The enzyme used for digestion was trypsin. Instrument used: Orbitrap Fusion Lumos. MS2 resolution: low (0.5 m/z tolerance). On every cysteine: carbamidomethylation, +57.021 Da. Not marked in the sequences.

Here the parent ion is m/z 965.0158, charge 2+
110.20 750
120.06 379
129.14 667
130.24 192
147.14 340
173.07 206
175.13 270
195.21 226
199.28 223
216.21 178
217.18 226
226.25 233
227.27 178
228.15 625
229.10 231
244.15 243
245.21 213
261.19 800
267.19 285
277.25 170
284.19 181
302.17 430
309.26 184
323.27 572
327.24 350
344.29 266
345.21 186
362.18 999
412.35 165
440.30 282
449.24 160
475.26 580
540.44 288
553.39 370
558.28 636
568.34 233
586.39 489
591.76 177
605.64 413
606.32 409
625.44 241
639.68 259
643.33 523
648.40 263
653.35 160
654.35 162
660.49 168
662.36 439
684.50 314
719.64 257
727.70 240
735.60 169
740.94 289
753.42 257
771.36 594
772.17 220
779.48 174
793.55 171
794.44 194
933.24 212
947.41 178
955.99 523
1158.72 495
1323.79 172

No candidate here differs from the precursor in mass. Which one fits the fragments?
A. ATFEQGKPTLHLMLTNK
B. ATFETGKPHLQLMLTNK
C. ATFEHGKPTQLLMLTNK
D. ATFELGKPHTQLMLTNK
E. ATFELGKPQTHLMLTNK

ATFEHGKPTQLLMLTNK, candidate C.

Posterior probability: 0.99
Matched peaks: y3 362.18; y2 261.19; imm H 110.20; y1-18 129.14; a5 558.28; b7 771.36; y4 475.26; b6 643.33; precursor-18(2+) 955.99; y10 1158.72; b5 586.39; b12(2+) 662.36; b3-18 302.17; y5 606.32; imm F 120.06; y1 147.14; y13(2+) 740.94; y3-18 344.29; b7-18 753.42; y2-17 244.15; b6-18 625.44; b5-18 568.34; b7 M+1 772.17; b2 173.07; b12 1323.79; b4 449.24